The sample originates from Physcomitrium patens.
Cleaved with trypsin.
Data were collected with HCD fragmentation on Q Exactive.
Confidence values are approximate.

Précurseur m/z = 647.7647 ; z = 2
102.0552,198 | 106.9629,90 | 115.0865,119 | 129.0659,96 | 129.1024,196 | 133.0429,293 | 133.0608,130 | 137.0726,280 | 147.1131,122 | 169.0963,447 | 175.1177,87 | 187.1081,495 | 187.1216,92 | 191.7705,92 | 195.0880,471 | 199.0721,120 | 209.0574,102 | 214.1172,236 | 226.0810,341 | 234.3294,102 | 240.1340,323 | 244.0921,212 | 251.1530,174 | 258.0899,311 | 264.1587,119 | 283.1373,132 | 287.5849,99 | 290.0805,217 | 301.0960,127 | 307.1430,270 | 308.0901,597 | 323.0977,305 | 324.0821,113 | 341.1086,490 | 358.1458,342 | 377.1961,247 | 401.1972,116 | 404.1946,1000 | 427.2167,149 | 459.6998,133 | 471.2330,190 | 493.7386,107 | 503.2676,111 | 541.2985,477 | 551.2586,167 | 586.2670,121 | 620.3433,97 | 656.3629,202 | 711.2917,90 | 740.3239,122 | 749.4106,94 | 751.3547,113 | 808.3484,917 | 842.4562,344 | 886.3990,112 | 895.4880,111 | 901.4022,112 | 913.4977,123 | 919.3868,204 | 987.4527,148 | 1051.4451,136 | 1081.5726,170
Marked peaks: 147.1131: y1 +K, 307.1430: y2 +C[Carbamidomethyl], 404.1946: y3 +P, 551.2586: y4 +F, 711.2917: y5 +C[Carbamidomethyl], 808.3484: y6 +P, 1051.4451: y8 +DQ, 244.0921: b2 +EN, 129.1024: y1-H2O, 919.3868: y7-NH3, 226.0810: b2-H2O, 341.1086: b3-H2O, 102.0552: a1, 133.0429: C(cam) immonium
Top hit: ENDQPC[Carbamidomethyl]FPC[Carbamidomethyl]K
Match probability: 0.99
Monoisotopic mass: 1293.5118 Da; Precursor mass error: +2.3 ppm; Intensity explained: 33%; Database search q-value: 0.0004; Order taken from the database: E1-N2, D3-Q4